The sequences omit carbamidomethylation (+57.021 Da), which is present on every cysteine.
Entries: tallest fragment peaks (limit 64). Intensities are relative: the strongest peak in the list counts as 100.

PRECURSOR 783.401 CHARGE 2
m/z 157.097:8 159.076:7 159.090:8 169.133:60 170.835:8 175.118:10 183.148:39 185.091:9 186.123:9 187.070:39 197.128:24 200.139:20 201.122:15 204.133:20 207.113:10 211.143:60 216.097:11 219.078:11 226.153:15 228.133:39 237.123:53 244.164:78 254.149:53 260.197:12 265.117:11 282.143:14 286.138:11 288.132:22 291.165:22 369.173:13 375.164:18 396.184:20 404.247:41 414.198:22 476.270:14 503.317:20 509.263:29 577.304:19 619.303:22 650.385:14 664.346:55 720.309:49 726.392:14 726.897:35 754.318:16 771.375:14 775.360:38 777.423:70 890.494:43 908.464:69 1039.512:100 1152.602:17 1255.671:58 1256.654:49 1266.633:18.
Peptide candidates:
1) EGINIMMISTSEIK [confident]
Modified residues: none | Chemical formula: C66H116N16O23S2 | Cleavages seen: 9 of 13 | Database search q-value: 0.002 | Residues the ladder does not order: E1-G2, S9-T10, S11-E12, I13-K14
What each peak is:
260.197,y2
476.270,y4
664.346,y6
777.423,y7
908.464,y8
1039.512,y9
1152.602,y10
1266.633,y11
187.070,b2
414.198,b4
282.143,b3-H2O
396.184,b4-H2O
509.263,b5-H2O
159.076,a2

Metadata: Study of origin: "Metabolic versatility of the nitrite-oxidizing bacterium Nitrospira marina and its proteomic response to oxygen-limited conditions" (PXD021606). Sample from Nitrospira marina Nb-295. Nitrospira marina Nb-295 genome was analysed and its physiology tested; the proteome was compared between cultures grown at atmospheric O2 (~200 µM) and O2-limiting conditions (~5.6 µM). Cells were harvested in exponential growth from replicate cultures of each treatment and analysed by shotgun proteomics with spectral counting. Conditions of this sample: strain: Nb-295; material: cells. The peptides come from proteins digested with trypsin. Which instrument? Q Exactive.